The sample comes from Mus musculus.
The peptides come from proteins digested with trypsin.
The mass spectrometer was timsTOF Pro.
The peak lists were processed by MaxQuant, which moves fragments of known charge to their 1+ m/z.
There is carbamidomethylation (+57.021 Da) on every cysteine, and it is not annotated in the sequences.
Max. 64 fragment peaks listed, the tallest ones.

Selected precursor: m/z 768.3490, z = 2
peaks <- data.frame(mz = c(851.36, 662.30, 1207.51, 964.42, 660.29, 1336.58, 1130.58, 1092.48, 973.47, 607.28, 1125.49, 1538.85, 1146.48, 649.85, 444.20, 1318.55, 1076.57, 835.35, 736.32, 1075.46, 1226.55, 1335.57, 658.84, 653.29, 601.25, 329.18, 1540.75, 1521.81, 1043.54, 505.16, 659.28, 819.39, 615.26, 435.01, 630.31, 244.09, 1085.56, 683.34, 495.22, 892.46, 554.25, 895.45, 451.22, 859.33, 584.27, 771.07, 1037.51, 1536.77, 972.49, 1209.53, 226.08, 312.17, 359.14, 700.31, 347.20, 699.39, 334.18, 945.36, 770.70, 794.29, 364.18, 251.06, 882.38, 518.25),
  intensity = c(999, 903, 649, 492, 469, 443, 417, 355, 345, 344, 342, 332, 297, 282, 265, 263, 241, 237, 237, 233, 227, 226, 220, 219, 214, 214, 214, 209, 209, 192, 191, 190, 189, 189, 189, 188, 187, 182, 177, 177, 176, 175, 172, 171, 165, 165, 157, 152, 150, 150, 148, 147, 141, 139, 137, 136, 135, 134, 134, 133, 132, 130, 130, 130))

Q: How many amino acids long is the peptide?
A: The peptide is 13 residues long.

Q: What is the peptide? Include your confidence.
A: SLQDQLDEEMEAK (firm, 99%)

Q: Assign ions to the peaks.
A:
m/z 347.20: y3
m/z 607.28: y5
m/z 736.32: y6
m/z 851.36: y7
m/z 964.42: y8
m/z 1092.48: y9
m/z 1207.51: y10
m/z 1335.57: y11
m/z 329.18: b3
m/z 1318.55: b11
m/z 1075.46: y9-NH3
m/z 659.28: y11-H2O++
m/z 554.25: b5-H2O
m/z 505.16: int(DEEM)

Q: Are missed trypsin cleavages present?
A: None were missed.

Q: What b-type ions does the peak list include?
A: b3 and b11.

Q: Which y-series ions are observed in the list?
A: y3, y5, y6, y7, y8, y9, y10 and y11.

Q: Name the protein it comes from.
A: Myosin-11 (Myh11, O08638), residues 1347 to 1359.